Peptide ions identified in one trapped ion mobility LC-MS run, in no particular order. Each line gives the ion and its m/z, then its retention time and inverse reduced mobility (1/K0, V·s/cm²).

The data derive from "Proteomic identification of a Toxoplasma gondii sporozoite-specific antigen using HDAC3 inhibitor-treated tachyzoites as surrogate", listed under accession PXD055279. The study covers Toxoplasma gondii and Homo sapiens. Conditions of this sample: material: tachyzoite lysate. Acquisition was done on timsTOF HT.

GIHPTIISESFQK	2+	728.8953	8.6	1.035
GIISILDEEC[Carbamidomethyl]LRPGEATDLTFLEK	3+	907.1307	18.1	1.013
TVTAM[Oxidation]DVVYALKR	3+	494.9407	10.4	0.788
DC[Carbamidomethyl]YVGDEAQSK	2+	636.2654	3.3	0.916